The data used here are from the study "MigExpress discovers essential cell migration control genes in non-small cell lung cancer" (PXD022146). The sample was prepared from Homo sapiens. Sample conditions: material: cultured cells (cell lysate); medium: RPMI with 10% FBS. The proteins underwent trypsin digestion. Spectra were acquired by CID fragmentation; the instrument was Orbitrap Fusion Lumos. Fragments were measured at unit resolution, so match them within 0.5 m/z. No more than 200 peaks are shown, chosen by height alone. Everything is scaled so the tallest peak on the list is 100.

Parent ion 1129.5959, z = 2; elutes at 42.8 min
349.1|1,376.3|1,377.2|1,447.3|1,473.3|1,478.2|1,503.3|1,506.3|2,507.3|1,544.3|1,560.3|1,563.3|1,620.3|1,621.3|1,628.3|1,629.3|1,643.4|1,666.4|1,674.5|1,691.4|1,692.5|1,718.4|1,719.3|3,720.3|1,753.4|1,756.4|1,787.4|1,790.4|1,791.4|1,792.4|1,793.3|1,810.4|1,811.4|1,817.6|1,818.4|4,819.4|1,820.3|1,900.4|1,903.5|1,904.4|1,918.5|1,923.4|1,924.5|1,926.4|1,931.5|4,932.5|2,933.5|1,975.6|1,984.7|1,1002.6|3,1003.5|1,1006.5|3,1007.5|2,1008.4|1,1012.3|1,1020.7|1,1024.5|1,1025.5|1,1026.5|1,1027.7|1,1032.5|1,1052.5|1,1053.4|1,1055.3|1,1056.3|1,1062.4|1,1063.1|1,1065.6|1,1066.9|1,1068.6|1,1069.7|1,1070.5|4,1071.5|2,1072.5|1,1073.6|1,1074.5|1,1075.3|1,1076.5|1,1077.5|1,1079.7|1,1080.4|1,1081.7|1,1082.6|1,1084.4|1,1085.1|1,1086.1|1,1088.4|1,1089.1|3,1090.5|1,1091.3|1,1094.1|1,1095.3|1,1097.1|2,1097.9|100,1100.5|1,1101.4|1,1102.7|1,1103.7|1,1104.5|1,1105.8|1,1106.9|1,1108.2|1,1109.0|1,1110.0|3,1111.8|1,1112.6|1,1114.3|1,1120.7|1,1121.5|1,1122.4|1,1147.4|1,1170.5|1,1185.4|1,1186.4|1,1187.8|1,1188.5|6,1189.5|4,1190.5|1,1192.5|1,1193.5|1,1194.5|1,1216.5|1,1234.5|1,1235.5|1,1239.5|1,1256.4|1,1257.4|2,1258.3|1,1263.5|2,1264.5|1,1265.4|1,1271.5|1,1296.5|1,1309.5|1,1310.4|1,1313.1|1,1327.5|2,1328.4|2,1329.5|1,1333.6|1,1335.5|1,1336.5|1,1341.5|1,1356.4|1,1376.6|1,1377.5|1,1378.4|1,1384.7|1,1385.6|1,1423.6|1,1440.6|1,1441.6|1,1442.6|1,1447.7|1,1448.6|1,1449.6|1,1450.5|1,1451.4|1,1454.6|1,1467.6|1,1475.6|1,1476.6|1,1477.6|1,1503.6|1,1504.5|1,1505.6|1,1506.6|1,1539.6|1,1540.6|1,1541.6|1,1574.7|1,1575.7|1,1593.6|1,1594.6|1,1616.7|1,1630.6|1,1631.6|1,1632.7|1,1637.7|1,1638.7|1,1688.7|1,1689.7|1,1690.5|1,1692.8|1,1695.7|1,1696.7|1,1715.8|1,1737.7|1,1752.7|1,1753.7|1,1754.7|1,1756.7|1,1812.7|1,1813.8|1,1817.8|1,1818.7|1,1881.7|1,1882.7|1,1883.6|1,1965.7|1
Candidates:
* [+229.1629]-FEGGVVIAADM[+15.9949]LGSYGSLAR (prob. 0.90)
PTMs: a TMT 6/10/11-plex tag on the N-terminus and oxidation on M11; Precursor mass error: +6.9 ppm; Intensity explained: 17%; Bonds covered: 5 of 19; From protein: Proteasome subunit beta type-4 (PSMB4, P28070); Residues: 61-80; Residues whose order the peaks leave open: F1-V5, A9-D10, M11-R20
Fragment ions: b5 719.3, b5 M+1 720.3, b6 818.4, b6 M+1 819.4, b7 931.5, b7 M+1 932.5, b8 1002.6, b8 M+1 1003.5, y10 1070.5, y10 M+1 1071.5, b10 1188.5, b10 M+1 1189.5, y13 1327.5, y13 M+1 1328.4